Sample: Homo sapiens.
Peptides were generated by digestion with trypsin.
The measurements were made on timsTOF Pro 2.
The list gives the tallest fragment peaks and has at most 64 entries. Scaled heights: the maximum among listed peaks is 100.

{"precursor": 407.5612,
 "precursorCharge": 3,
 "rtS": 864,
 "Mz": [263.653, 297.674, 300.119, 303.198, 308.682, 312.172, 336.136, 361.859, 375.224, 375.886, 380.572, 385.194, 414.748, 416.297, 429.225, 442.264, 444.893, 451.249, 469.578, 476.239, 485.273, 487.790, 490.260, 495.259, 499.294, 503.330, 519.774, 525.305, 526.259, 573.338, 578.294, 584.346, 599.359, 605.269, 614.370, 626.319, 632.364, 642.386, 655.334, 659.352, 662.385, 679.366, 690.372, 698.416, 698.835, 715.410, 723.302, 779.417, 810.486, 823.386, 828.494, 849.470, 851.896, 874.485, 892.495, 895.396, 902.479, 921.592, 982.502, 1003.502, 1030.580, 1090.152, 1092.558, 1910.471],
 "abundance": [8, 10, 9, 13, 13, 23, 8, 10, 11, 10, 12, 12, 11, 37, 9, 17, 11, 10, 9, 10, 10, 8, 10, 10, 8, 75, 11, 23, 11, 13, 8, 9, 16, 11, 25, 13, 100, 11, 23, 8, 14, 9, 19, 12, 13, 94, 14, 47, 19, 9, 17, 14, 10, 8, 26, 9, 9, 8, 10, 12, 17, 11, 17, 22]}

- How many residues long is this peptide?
  Residue count: 10.

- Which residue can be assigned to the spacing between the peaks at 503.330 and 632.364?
  The observed gap, 129.034, agrees with the residue mass of glutamate (E), 129.043.

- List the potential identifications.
  KAEIM[+15.9949]ESIKR (confident, 99%)

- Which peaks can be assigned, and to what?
  m/z 416.297: y(3) +IKR
m/z 503.330: y(4) +S
m/z 632.364: y(5) +E
m/z 779.417: y(6) +M[+15.9949]
m/z 892.495: y(7) +I
m/z 1092.558: y(9) +AE
m/z 442.264: b(4)
m/z 614.370: y(5)-H2O
m/z 715.410: y(6)-CH4SO
m/z 828.494: y(7)-CH4SO
m/z 874.485: y(7)-H2O
m/z 525.305: b(5)-CH4SO

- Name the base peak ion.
  The m/z 632.364 peak is y(5), meaning the last 5 residues (ESIKR), charge 1+.